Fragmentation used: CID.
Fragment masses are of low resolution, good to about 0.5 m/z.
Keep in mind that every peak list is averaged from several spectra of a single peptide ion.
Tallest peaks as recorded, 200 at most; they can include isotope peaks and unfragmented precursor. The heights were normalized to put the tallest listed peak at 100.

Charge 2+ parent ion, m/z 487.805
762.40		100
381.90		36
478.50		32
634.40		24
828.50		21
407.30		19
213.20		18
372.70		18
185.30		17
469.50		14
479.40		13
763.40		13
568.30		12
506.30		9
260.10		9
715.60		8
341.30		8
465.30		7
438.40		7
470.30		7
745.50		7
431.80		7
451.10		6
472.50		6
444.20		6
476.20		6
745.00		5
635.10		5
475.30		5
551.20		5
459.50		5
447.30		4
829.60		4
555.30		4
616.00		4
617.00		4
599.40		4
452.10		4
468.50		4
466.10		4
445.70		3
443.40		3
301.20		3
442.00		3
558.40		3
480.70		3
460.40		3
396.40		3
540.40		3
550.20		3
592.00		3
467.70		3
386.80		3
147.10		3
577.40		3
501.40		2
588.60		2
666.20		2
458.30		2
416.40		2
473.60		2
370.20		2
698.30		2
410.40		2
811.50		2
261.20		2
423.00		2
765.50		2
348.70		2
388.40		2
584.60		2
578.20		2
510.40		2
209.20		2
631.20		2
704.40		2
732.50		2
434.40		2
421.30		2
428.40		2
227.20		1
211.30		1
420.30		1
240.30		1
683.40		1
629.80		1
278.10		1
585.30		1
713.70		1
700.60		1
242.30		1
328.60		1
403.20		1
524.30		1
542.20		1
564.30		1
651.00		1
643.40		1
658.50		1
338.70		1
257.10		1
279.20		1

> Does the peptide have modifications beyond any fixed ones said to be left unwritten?
No modifications to list.

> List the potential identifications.
VLQQVFLK 99%

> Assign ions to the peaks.
y1+ 147.10
y2+ 260.10
y3+ 407.30
y4+ 506.30
y5+ 634.40
y6+ 762.40
y6++ 381.90
b2+ 213.20
b3+ 341.30
b4+ 469.50
b5+ 568.30
b7+ 828.50
b6-NH3+ 698.30
b7-NH3+ 811.50
a2+ 185.30
parent-H2O++ 478.50
y6+ isotope 763.40
b7+ isotope 829.60

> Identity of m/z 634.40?
At m/z 634.40 the ion is y5+, which denotes the last 5 residues (QVFLK), charge 1+.

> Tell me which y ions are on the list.
y1, y2, y3, y4, y5 and y6.

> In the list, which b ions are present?
b2, b3, b4, b5 and b7.